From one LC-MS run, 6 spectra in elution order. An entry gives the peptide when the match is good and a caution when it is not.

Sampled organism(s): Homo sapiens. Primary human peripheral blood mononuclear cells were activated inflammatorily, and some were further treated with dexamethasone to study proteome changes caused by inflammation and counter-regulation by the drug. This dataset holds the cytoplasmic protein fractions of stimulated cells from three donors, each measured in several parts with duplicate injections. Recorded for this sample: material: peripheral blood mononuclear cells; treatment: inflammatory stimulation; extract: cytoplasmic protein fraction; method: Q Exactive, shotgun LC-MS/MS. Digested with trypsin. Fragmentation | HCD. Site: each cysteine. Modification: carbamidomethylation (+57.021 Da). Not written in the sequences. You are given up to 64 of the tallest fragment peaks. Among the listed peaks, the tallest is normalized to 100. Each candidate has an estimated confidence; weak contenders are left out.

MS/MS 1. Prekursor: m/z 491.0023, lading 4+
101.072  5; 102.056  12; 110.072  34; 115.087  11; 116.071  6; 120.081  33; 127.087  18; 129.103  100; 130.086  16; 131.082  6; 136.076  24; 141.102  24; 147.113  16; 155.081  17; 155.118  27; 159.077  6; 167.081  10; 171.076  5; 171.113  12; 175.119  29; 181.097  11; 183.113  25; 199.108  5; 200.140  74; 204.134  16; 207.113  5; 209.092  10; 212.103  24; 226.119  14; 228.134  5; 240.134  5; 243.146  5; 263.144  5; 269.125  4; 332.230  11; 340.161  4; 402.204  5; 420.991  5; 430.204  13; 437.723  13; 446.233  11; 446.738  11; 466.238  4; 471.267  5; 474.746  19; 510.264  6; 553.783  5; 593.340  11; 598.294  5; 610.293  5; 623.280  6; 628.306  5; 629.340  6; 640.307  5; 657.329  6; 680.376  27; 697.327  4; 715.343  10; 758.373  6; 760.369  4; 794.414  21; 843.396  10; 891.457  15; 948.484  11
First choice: NIGRDTPTSAGPNSFNKGK
Certainty: 0.99
Precursor error: +2.0 ppm
From protein: PEST proteolytic signal-containing nuclear protein (PCNP, Q8WW12)
Species: Homo sapiens
Neutral mass: 1959.980 Da
Order taken from the database: N1-I2, G3-T6, P7-T8
Annotated peaks:
101.072  5 [n/a]; 102.056  12 [n/a]; 110.072  34 [n/a]; 115.087  11 [n/a]; 116.071  6 [n/a]; 120.081  33 [immonium F]; 127.087  18 [n/a]; 129.103  100 [y1-18]; 130.086  16 [y1-17]; 131.082  6 [n/a]; 136.076  24 [n/a]; 141.102  24 [n/a]; 147.113  16 [y1]; 155.081  17 [n/a]; 155.118  27 [n/a]; 159.077  6 [n/a]; 167.081  10 [n/a]; 171.076  5 [n/a]; 171.113  12 [n/a]; 175.119  29 [n/a]; 181.097  11 [n/a]; 183.113  25 [n/a]; 199.108  5 [n/a]; 200.140  74 [a2]; 204.134  16 [y2]; 207.113  5 [n/a]; 209.092  10 [n/a]; 212.103  24 [n/a]; 226.119  14 [internal AGP]; 228.134  5 [b2]; 240.134  5 [n/a]; 243.146  5 [n/a]; 263.144  5 [n/a]; 269.125  4 [internal GPN]; 332.230  11 [y3]; 340.161  4 [internal AGPN]; 402.204  5 [n/a]; 420.991  5 [n/a]; 430.204  13 [internal GRDT]; 437.723  13 [y8-17^2]; 446.233  11 [y8^2]; 446.738  11 [y8^2 13C]; 466.238  4 [y9-17^2]; 471.267  5 [n/a]; 474.746  19 [y9^2]; 510.264  6 [y10^2]; 553.783  5 [y11^2]; 593.340  11 [y5]; 598.294  5 [n/a]; 610.293  5 [n/a]; 623.280  6 [n/a]; 628.306  5 [n/a]; 629.340  6 [a6]; 640.307  5 [b6-17]; 657.329  6 [b6]; 680.376  27 [y6]; 697.327  4 [n/a]; 715.343  10 [n/a]; 758.373  6 [b15^2]; 760.369  4 [n/a]; 794.414  21 [y7]; 843.396  10 [n/a]; 891.457  15 [y8]; 948.484  11 [y9]

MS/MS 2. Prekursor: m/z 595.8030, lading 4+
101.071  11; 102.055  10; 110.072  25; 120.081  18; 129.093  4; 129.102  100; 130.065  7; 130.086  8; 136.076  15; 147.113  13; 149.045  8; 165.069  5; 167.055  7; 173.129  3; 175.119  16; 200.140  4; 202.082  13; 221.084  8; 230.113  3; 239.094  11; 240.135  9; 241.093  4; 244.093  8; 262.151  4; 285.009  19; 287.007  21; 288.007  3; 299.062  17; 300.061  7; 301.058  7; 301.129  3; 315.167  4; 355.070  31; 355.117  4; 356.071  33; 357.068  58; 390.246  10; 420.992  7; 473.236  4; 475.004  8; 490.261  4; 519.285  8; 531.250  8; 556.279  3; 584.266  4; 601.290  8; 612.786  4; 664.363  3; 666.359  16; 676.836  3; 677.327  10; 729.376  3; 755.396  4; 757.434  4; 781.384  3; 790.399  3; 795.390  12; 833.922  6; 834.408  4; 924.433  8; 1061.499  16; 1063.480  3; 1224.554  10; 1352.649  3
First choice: KTQDQISNIKYHEEFEKSR
Certainty: 0.99
Precursor error: +0.4 ppm
From protein: LIM and SH3 domain protein 1 (LASP1, Q14847)
Species: Homo sapiens
Neutral mass: 2379.183 Da
Order taken from the database: K1-D4, N8-I9
Annotated peaks:
101.071  11 [immonium Q]; 102.055  10 [immonium E]; 110.072  25 [immonium H]; 120.081  18 [immonium F]; 129.093  4 [n/a]; 129.102  100 [n/a]; 130.065  7 [n/a]; 130.086  8 [n/a]; 136.076  15 [immonium Y]; 147.113  13 [n/a]; 149.045  8 [n/a]; 165.069  5 [n/a]; 167.055  7 [n/a]; 173.129  3 [n/a]; 175.119  16 [y1]; 200.140  4 [n/a]; 202.082  13 [n/a]; 221.084  8 [n/a]; 230.113  3 [n/a]; 239.094  11 [n/a]; 240.135  9 [n/a]; 241.093  4 [n/a]; 244.093  8 [n/a]; 262.151  4 [y2]; 285.009  19 [n/a]; 287.007  21 [n/a]; 288.007  3 [n/a]; 299.062  17 [n/a]; 300.061  7 [n/a]; 301.058  7 [n/a]; 301.129  3 [n/a]; 315.167  4 [internal ISN]; 355.070  31 [n/a]; 355.117  4 [n/a]; 356.071  33 [n/a]; 357.068  58 [n/a]; 390.246  10 [y3]; 420.992  7 [n/a]; 473.236  4 [b4]; 475.004  8 [n/a]; 490.261  4 [n/a]; 519.285  8 [y4]; 531.250  8 [y8^2]; 556.279  3 [y13^3]; 584.266  4 [b5-17]; 601.290  8 [b5]; 612.786  4 [y9^2]; 664.363  3 [n/a]; 666.359  16 [y5]; 676.836  3 [y10^2]; 677.327  10 [n/a]; 729.376  3 [n/a]; 755.396  4 [n/a]; 757.434  4 [n/a]; 781.384  3 [y12-18^2]; 790.399  3 [y12^2]; 795.390  12 [y6]; 833.922  6 [y13^2]; 834.408  4 [n/a]; 924.433  8 [y7]; 1061.499  16 [y8]; 1063.480  3 [n/a]; 1224.554  10 [y9]; 1352.649  3 [y10]

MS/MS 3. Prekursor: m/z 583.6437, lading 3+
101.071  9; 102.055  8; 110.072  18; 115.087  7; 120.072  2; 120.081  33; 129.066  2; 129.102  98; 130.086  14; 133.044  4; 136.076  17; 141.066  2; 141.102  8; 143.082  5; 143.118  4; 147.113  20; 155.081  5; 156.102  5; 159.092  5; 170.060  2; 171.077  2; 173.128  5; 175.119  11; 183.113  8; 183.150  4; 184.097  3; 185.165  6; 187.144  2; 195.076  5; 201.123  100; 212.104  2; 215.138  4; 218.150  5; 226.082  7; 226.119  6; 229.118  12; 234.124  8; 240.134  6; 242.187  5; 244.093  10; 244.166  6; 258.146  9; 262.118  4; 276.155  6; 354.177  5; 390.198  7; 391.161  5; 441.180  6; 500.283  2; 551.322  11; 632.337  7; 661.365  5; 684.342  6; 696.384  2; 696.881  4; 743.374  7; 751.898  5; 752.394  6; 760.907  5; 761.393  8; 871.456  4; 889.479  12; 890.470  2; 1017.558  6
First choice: DLQN[Deamidated]FLKKENKNEK
Certainty: 0.60
Other contenders: DLQ[Deamidated]NFLKKENKNEK - 0.40
From protein: Protein S100-A9 (S100A9, P06702)
Species: Homo sapiens
Neutral mass: 1747.909 Da
Annotated peaks for the first candidate:
101.071  9 [immonium Q]; 102.055  8 [immonium E]; 110.072  18 [n/a]; 115.087  7 [n/a]; 120.072  2 [n/a]; 120.081  33 [immonium F]; 129.066  2 [n/a]; 129.102  98 [y1-18]; 130.086  14 [y1-17]; 133.044  4 [n/a]; 136.076  17 [n/a]; 141.066  2 [n/a]; 141.102  8 [n/a]; 143.082  5 [n/a]; 143.118  4 [n/a]; 147.113  20 [y1]; 155.081  5 [n/a]; 156.102  5 [n/a]; 159.092  5 [n/a]; 170.060  2 [n/a]; 171.077  2 [n/a]; 173.128  5 [n/a]; 175.119  11 [n/a]; 183.113  8 [n/a]; 183.150  4 [n/a]; 184.097  3 [n/a]; 185.165  6 [n/a]; 187.144  2 [n/a]; 195.076  5 [n/a]; 201.123  100 [a2]; 212.104  2 [n/a]; 215.138  4 [n/a]; 218.150  5 [n/a]; 226.082  7 [n/a]; 226.119  6 [n/a]; 229.118  12 [b2]; 234.124  8 [n/a]; 240.134  6 [n/a]; 242.187  5 [internal LK]; 244.093  10 [internal QN[Deamidated]]; 244.166  6 [n/a]; 258.146  9 [y2-18]; 262.118  4 [n/a]; 276.155  6 [y2]; 354.177  5 [n/a]; 390.198  7 [y3]; 391.161  5 [internal QN[Deamidated]F]; 441.180  6 [n/a]; 500.283  2 [y4-18]; 551.322  11 [n/a]; 632.337  7 [y5]; 661.365  5 [n/a]; 684.342  6 [n/a]; 696.384  2 [n/a]; 696.881  4 [y11^2]; 743.374  7 [y6-18]; 751.898  5 [y12-18^2]; 752.394  6 [y12-17^2]; 760.907  5 [y12^2]; 761.393  8 [n/a]; 871.456  4 [y7-18]; 889.479  12 [y7]; 890.470  2 [n/a]; 1017.558  6 [n/a]

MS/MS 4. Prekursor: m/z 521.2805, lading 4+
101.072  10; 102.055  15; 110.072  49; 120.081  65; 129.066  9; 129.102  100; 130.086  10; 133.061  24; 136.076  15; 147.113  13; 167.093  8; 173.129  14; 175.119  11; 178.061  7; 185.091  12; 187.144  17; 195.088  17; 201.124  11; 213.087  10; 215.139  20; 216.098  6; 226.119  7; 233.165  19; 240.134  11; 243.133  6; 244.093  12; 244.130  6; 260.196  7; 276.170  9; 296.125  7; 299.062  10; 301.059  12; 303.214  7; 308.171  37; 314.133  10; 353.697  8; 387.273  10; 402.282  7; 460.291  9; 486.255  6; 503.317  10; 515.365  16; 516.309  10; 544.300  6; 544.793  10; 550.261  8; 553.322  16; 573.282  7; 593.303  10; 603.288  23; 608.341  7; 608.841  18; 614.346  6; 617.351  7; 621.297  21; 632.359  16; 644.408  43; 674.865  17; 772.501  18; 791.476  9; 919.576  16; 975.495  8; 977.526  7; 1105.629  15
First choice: LGHPDTLN[Deamidated]QGEFKELVRK
Certainty: 0.90
Other contenders: LGHPDTLNQ[Deamidated]GEFKELVRK - 0.05
Precursor error: +1.1 ppm
From protein: Protein S100-A9 (S100A9, P06702)
Species: Homo sapiens
Neutral mass: 2081.093 Da
Order taken from the database: L1-H3, P4-T6, G10-E11
Annotated peaks for the first candidate:
101.072  10 [immonium Q]; 102.055  15 [immonium E]; 110.072  49 [immonium H]; 120.081  65 [immonium F]; 129.066  9 [n/a]; 129.102  100 [y1-18]; 130.086  10 [y1-17]; 133.061  24 [n/a]; 136.076  15 [n/a]; 147.113  13 [y1]; 167.093  8 [internal GH-28]; 173.129  14 [n/a]; 175.119  11 [n/a]; 178.061  7 [n/a]; 185.091  12 [internal PD-28]; 187.144  17 [internal TL-28]; 195.088  17 [internal GH]; 201.124  11 [n/a]; 213.087  10 [internal PD]; 215.139  20 [internal TL]; 216.098  6 [internal N[Deamidated]Q-28]; 226.119  7 [n/a]; 233.165  19 [n/a]; 240.134  11 [n/a]; 243.133  6 [internal EL]; 244.093  12 [internal N[Deamidated]Q]; 244.130  6 [n/a]; 260.196  7 [n/a]; 276.170  9 [internal FK]; 296.125  7 [internal PDT-18]; 299.062  10 [n/a]; 301.059  12 [n/a]; 303.214  7 [y2]; 308.171  37 [b3]; 314.133  10 [internal PDT]; 353.697  8 [n/a]; 387.273  10 [n/a]; 402.282  7 [y3]; 460.291  9 [y7^2]; 486.255  6 [n/a]; 503.317  10 [n/a]; 515.365  16 [y4]; 516.309  10 [n/a]; 544.300  6 [n/a]; 544.793  10 [n/a]; 550.261  8 [n/a]; 553.322  16 [y9^2]; 573.282  7 [n/a]; 593.303  10 [a6]; 603.288  23 [b6-18]; 608.341  7 [y10-18^2]; 608.841  18 [y10-17^2]; 614.346  6 [n/a]; 617.351  7 [y10^2]; 621.297  21 [b6]; 632.359  16 [n/a]; 644.408  43 [y5]; 674.865  17 [y11^2]; 772.501  18 [y6]; 791.476  9 [n/a]; 919.576  16 [y7]; 975.495  8 [n/a]; 977.526  7 [n/a]; 1105.629  15 [y9]

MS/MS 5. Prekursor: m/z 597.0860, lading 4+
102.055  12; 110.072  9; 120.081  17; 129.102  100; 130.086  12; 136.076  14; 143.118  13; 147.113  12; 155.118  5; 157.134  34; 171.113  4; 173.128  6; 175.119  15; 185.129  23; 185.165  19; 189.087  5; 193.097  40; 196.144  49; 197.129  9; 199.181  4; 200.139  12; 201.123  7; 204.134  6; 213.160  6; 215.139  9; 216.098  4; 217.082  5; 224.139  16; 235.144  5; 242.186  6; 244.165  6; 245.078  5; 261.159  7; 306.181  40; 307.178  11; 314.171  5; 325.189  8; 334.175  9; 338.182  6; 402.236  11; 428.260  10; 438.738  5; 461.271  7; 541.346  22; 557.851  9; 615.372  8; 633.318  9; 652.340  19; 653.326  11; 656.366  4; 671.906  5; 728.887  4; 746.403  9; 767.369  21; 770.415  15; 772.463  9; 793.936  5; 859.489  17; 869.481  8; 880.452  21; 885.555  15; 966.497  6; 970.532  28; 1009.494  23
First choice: VLKISEEDELDTKLTRIPSAK
Certainty: 0.90
Precursor error: -0.6 ppm
From protein: Astrocytic phosphoprotein PEA-15 (PEA15, Q15121)
Species: Homo sapiens
Neutral mass: 2384.315 Da
Order taken from the database: V1-L2, K3-I4, S5-E7, D8-E9, T12-K13, T15-I17, P18-A20
Annotated peaks:
102.055  12 [immonium E]; 110.072  9 [n/a]; 120.081  17 [n/a]; 129.102  100 [y1-18]; 130.086  12 [y1-17]; 136.076  14 [n/a]; 143.118  13 [n/a]; 147.113  12 [y1]; 155.118  5 [n/a]; 157.134  34 [n/a]; 171.113  4 [n/a]; 173.128  6 [n/a]; 175.119  15 [n/a]; 185.129  23 [n/a]; 185.165  19 [a2]; 189.087  5 [n/a]; 193.097  40 [n/a]; 196.144  49 [n/a]; 197.129  9 [n/a]; 199.181  4 [n/a]; 200.139  12 [y2-18]; 201.123  7 [y2-17]; 204.134  6 [n/a]; 213.160  6 [b2]; 215.139  9 [n/a]; 216.098  4 [n/a]; 217.082  5 [n/a]; 224.139  16 [n/a]; 235.144  5 [n/a]; 242.186  6 [n/a]; 244.165  6 [n/a]; 245.078  5 [n/a]; 261.159  7 [n/a]; 306.181  40 [n/a]; 307.178  11 [n/a]; 314.171  5 [n/a]; 325.189  8 [n/a]; 334.175  9 [n/a]; 338.182  6 [n/a]; 402.236  11 [y4]; 428.260  10 [n/a]; 438.738  5 [n/a]; 461.271  7 [n/a]; 541.346  22 [n/a]; 557.851  9 [y10^2]; 615.372  8 [y11^2]; 633.318  9 [n/a]; 652.340  19 [n/a]; 653.326  11 [n/a]; 656.366  4 [n/a]; 671.906  5 [y12^2]; 728.887  4 [n/a]; 746.403  9 [n/a]; 767.369  21 [n/a]; 770.415  15 [n/a]; 772.463  9 [y7]; 793.936  5 [y14^2]; 859.489  17 [n/a]; 869.481  8 [n/a]; 880.452  21 [n/a]; 885.555  15 [y8]; 966.497  6 [y17^2]; 970.532  28 [n/a]; 1009.494  23 [n/a]

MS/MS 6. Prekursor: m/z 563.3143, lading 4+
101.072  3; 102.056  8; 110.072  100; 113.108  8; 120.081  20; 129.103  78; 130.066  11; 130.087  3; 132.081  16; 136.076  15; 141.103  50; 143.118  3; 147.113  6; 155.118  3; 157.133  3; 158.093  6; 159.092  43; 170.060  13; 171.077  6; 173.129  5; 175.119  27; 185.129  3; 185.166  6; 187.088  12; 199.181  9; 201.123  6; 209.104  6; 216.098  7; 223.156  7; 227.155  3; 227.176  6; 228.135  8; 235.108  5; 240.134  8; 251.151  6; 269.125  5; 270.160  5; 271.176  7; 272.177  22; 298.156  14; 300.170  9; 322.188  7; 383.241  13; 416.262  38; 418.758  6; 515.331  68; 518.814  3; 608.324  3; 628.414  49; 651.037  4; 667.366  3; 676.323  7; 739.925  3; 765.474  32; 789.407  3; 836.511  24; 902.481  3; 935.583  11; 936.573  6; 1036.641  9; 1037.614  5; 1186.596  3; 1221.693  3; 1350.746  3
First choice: IWKNTEKENATVAHLVGALR
Certainty: 0.98
Precursor error: +0.0 ppm
From protein: FAS-associated death domain protein (FADD, Q13158)
Species: Homo sapiens
Neutral mass: 2249.228 Da
Order taken from the database: I1-W2, N4-E6, N9-A10, G17-L19
Annotated peaks:
101.072  3 [n/a]; 102.056  8 [immonium E]; 110.072  100 [immonium H]; 113.108  8 [n/a]; 120.081  20 [n/a]; 129.103  78 [n/a]; 130.066  11 [n/a]; 130.087  3 [n/a]; 132.081  16 [n/a]; 136.076  15 [n/a]; 141.103  50 [n/a]; 143.118  3 [n/a]; 147.113  6 [n/a]; 155.118  3 [n/a]; 157.133  3 [internal AL-28]; 158.093  6 [y1-17]; 159.092  43 [immonium W]; 170.060  13 [n/a]; 171.077  6 [n/a]; 173.129  5 [internal TV-28]; 175.119  27 [y1]; 185.129  3 [internal AL]; 185.166  6 [n/a]; 187.088  12 [n/a]; 199.181  9 [n/a]; 201.123  6 [internal TV]; 209.104  6 [internal AH]; 216.098  7 [internal NT]; 223.156  7 [internal HL-28]; 227.155  3 [n/a]; 227.176  6 [n/a]; 228.135  8 [internal VGA]; 235.108  5 [n/a]; 240.134  8 [n/a]; 251.151  6 [internal HL]; 269.125  5 [n/a]; 270.160  5 [n/a]; 271.176  7 [y2-17]; 272.177  22 [a2]; 298.156  14 [n/a]; 300.170  9 [b2]; 322.188  7 [internal AHL]; 383.241  13 [y7^2]; 416.262  38 [y4]; 418.758  6 [y8^2]; 515.331  68 [y5]; 518.814  3 [y10^2]; 608.324  3 [y17^3]; 628.414  49 [y6]; 651.037  4 [y18^3]; 667.366  3 [y13-17^2]; 676.323  7 [n/a]; 739.925  3 [y14^2]; 765.474  32 [y7]; 789.407  3 [n/a]; 836.511  24 [y8]; 902.481  3 [n/a]; 935.583  11 [y9]; 936.573  6 [n/a]; 1036.641  9 [y10]; 1037.614  5 [n/a]; 1186.596  3 [n/a]; 1221.693  3 [y12]; 1350.746  3 [y13]